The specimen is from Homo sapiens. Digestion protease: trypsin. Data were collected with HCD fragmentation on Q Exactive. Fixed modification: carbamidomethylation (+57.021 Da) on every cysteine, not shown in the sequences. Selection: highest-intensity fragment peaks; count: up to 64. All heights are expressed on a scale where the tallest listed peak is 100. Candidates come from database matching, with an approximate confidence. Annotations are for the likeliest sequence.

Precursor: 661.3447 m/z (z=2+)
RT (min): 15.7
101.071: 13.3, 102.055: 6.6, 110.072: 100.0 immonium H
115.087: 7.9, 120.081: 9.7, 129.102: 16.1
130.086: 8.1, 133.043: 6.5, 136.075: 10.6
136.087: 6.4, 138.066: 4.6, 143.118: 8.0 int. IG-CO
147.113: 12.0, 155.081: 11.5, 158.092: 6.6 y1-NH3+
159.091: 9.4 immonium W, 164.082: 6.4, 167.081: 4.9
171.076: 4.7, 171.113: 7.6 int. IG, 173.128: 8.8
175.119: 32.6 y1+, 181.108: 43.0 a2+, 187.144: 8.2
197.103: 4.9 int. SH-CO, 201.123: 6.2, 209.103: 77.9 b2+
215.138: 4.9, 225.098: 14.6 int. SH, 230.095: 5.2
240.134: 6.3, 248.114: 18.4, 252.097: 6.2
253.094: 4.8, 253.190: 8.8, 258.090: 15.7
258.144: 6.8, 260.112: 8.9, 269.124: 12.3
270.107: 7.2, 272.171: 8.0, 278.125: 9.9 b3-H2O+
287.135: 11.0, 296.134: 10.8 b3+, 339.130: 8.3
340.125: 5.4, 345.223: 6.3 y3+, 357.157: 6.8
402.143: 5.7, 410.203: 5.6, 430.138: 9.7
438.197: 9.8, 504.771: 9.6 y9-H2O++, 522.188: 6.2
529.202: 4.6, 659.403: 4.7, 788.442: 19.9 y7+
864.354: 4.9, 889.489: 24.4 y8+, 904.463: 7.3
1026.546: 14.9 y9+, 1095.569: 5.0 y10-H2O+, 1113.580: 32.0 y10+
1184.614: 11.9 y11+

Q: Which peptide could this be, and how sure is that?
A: HASHTGSWIGLR - 0.99

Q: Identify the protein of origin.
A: Low affinity immunoglobulin epsilon Fc receptor (FCER2, P06734), residues 213 to 224.